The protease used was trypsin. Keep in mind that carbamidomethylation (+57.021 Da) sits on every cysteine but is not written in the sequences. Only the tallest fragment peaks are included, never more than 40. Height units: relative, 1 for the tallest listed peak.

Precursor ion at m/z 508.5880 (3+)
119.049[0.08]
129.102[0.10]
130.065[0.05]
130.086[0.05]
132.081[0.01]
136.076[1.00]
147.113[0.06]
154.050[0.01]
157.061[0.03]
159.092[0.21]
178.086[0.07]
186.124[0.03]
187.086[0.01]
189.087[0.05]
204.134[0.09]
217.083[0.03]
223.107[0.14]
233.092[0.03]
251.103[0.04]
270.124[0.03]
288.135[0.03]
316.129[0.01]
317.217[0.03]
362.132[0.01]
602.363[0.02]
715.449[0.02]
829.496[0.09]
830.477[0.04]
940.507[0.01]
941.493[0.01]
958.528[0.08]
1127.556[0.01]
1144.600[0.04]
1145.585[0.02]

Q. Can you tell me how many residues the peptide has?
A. 12 residues in total.

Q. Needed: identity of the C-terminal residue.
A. K = lysine.

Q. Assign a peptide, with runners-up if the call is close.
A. {"YSEWENLRELGK": "99%"}

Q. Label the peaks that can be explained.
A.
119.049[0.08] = unknown
129.102[0.10] = y1-H2O
130.065[0.05] = unknown
130.086[0.05] = y1-NH3
132.081[0.01] = unknown
136.076[1.00] = Imm-Y
147.113[0.06] = y1
154.050[0.01] = unknown
157.061[0.03] = unknown
159.092[0.21] = Imm-W
178.086[0.07] = unknown
186.124[0.03] = y2-H2O
187.086[0.01] = unknown
189.087[0.05] = int SE-CO
204.134[0.09] = y2
217.083[0.03] = int SE
223.107[0.14] = a2
233.092[0.03] = b2-H2O
251.103[0.04] = b2
270.124[0.03] = unknown
288.135[0.03] = int EW-CO
316.129[0.01] = int EW
317.217[0.03] = y3
362.132[0.01] = b3-H2O
602.363[0.02] = y5
715.449[0.02] = y6
829.496[0.09] = y7
830.477[0.04] = unknown
940.507[0.01] = y8-H2O
941.493[0.01] = y8-NH3
958.528[0.08] = y8
1127.556[0.01] = unknown
1144.600[0.04] = y9
1145.585[0.02] = unknown

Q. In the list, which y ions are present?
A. y1, y2, y3, y5, y6, y7, y8 and y9.

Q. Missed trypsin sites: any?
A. 1, after R8.